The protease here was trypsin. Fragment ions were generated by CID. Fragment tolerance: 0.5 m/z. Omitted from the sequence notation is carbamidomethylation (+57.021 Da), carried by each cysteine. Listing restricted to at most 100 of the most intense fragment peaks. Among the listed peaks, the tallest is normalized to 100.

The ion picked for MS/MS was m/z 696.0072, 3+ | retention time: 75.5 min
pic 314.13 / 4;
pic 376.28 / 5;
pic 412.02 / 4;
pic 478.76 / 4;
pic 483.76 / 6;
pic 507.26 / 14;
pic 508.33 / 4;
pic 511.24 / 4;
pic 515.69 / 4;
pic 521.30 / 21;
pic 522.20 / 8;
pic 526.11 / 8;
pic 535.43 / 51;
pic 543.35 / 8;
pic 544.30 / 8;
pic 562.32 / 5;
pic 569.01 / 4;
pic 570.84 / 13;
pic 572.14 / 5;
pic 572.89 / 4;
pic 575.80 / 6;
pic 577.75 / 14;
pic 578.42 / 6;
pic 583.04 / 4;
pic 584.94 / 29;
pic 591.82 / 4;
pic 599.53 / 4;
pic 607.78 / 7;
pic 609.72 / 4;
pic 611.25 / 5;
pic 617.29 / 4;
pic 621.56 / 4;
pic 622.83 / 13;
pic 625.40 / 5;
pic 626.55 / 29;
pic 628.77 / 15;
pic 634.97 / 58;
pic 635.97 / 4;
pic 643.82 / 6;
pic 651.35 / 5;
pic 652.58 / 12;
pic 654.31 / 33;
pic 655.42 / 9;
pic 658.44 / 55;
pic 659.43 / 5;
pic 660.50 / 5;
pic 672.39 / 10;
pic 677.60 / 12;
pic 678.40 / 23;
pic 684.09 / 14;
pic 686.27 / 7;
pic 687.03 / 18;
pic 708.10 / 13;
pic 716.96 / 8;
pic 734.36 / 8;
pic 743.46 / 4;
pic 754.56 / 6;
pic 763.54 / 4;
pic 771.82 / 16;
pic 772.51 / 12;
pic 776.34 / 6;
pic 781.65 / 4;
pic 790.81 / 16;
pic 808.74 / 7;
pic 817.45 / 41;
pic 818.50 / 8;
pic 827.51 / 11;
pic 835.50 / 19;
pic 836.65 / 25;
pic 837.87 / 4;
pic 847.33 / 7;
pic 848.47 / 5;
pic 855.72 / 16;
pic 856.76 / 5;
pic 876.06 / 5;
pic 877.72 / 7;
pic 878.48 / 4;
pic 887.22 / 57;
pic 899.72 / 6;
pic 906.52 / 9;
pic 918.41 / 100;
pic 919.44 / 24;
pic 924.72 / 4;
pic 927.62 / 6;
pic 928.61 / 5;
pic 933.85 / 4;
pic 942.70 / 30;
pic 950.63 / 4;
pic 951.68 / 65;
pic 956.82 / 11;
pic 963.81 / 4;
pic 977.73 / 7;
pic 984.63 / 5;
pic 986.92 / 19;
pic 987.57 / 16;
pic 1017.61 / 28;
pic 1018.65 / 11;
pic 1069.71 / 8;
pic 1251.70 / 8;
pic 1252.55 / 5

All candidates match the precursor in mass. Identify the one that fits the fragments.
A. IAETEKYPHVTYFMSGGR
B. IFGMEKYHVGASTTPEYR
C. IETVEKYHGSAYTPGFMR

A, namely IAETEKYPHVTYFMSGGR. A count of matched b and y ions gives 29 for A, 8 for B and 10 for C.

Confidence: very high
Identified fragments:
918.41,y8
951.68,y16(2+)
634.97,y16(3+)
887.22,y15(2+)
658.44,y17(3+)
535.43,b9(2+)
817.45,y7
654.31,y6
942.70,y16-H2O(2+)
584.94,b10(2+)
626.55,y11(2+) or b11-H2O(2+)
1017.61,y9
836.65,y14(2+)
919.44,y8+i
986.92,y17(2+)
835.50,b7
771.82,y13(2+)
790.81,b13(2+)
577.75,y10(2+)
507.26,y5
708.10,y12(2+) or b12-H2O(2+)
956.82,b17(2+)
1018.65,y9+i
672.39,b6
1251.70,y11
716.96,b12(2+)
1069.71,b9
376.28,y4
1252.55,y11+i
314.13,b3
508.33,y5+i